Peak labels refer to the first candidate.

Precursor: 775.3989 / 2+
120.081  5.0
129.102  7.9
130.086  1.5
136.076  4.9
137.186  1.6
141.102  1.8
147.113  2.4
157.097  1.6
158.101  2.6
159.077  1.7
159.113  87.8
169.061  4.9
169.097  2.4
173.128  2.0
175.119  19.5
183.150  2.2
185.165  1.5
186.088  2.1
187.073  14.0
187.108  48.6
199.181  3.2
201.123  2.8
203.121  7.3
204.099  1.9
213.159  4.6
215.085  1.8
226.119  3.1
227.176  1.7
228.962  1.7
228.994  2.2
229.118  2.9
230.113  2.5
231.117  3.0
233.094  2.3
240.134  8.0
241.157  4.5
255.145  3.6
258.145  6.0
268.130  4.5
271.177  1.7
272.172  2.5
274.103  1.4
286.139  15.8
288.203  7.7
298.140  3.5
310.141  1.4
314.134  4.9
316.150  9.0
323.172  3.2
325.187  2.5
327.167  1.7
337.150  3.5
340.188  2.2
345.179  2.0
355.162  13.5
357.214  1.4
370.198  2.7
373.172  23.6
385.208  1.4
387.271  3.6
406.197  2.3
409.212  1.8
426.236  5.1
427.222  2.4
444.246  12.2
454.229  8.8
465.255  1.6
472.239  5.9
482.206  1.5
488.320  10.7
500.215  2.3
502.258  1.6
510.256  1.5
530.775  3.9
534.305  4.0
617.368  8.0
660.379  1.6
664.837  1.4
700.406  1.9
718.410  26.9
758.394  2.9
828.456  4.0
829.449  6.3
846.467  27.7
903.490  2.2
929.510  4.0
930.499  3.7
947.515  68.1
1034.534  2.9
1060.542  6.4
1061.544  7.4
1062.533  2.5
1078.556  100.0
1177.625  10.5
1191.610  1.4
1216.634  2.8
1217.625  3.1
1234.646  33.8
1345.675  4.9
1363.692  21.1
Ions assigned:
175.119 y1
288.203 y2
387.271 y3
488.320 y4
617.368 y5
718.410 y6
846.467 y7
947.515 y8
1078.556 y9
1177.625 y10
1234.646 y11
1363.692 y12
187.108 b2
316.150 b3
373.172 b4
472.239 b5
271.177 y2-17
700.406 y6-18
828.456 y7-18
829.449 y7-17
929.510 y8-18
465.255 y8-18(2+)
1060.542 y9-18
530.775 y9-18(2+)
1216.634 y11-18
1217.625 y11-17
1345.675 y12-18
169.097 b2-18
298.140 b3-18
355.162 b4-18
454.229 b5-18
159.113 a2
345.179 a4
444.246 a5
129.102 int. GV-28
157.097 int. GV
159.077 int. EG-28
169.061 int. EG-18
173.128 int. TV-28
185.165 int. VL-28
187.073 int. EG
201.123 int. TV
203.121 int. VM-28
213.159 int. VL
215.085 int. MT-18
229.118 int. VE
230.113 int. TQ
231.117 int. VM
233.094 int. MT
268.130 int. VEG-18
286.139 int. VEG
385.208 int. VEGV
1061.544 y9-18 M+1
Best hit: SVEGVMTQTETVLR, probability 99%
PTMs: none
Share of listed intensity explained: 84%
Backbone bonds with an ion: 12 of 13
Specificity: one end was not made by the enzyme
Residues whose order the peaks leave open: S1-V2

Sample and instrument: Conditions of this sample: organism: Metallosphaera javensis; material: whole cells; treatment: none (host monoculture). Digestion was done with trypsin. Instrument: Orbitrap Exploris 480; fragmentation: HCD.